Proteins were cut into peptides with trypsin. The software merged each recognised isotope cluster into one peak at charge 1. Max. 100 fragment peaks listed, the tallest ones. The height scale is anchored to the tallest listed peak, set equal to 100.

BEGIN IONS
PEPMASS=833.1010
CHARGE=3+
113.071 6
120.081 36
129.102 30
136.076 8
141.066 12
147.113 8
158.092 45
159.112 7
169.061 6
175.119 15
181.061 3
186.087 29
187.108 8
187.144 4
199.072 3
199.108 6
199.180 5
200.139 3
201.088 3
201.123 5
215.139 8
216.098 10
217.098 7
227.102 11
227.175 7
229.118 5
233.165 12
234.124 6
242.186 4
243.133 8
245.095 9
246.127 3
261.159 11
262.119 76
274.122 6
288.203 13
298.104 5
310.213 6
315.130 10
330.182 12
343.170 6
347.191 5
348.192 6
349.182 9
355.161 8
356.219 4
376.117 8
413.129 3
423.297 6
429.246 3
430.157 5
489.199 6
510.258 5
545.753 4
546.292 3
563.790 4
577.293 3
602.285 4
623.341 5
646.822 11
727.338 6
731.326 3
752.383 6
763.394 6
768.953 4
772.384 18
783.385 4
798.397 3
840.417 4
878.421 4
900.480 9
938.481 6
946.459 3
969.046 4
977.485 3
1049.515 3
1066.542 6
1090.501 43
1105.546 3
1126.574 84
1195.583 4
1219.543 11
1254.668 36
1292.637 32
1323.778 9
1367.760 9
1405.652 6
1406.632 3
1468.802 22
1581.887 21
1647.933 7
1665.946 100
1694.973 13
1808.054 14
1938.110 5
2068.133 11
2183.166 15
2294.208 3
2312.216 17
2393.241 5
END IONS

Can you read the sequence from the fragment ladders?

The uncharged mass of the precursor at m/z 833.1010 (3+) is 2496.281 Da.

Beginning at water plus a proton (19.018), read the y ions from the C-terminus:
y1 175.119: +156.101 = R
y2 288.203: +113.084 = L/I
y4 546.292: +258.089 = a mass that would fit E + E
y6 772.384: +226.092 = possibly E + P
y7 900.480: +128.096 = K
y9 1126.574: +226.094 = possibly E + P
y10 1254.668: +128.094 = K
y11 1367.760: +113.092 = L/I
y12 1468.802: +101.042 = T
y13 1581.887: +113.085 = L/I
y14 1694.973: +113.086 = L/I
y15 1808.054: +113.081 = L/I
y17 2068.133: +260.079 = possibly E + M
y18 2183.166: +115.033 = D
y19 2312.216: +129.050 = E
From: last y ion; to: whole peptide (MH+); difference: 185.07 = possibly A + N, or G + Q

b series from the N-terminal end, starting value H+ (1.007):
b2 186.087: +185.080 = possibly A + N, or G + Q
b3 315.130: +129.043 = E
b4 430.157: +115.027 = D

What the steps support is <gap 185.080>ED<gap 260.079>LLLTLK<gap 226.094>K<gap 226.092><gap 258.089>LR; they leave the rest open. L stands for leucine or isoleucine, which have the same mass.

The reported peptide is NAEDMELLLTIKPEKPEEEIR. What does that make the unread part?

NA accounts for the 185.080 gap (calc. 185.080).
ME accounts for the 260.079 gap (calc. 260.083).
PE accounts for the 226.094 gap (calc. 226.095).
PE accounts for the 226.092 gap (calc. 226.095).
EE accounts for the 258.089 gap (calc. 258.085).
Peptide mass: 2496.278 Da (calculated).

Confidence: very strong, 99%
Fragment ions:
158.092 → a2
169.061 → b2-NH3
175.119 → y1
186.087 → b2
288.203 → y2
298.104 → b3-NH3
315.130 → b3
356.219 → internal ELL
376.117 → internal EDM
413.129 → b4-NH3
430.157 → b4
489.199 → internal DMEL
546.292 → y4
563.790 → y9 2+
772.384 → y6
900.480 → y7
969.046 → y16 2+
1105.546 → b19 2+
1126.574 → y9
1254.668 → y10
1367.760 → y11
1468.802 → y12
1581.887 → y13
1694.973 → y14
1808.054 → y15
2068.133 → y17
2183.166 → y18
2294.208 → y19-H2O
2312.216 → y19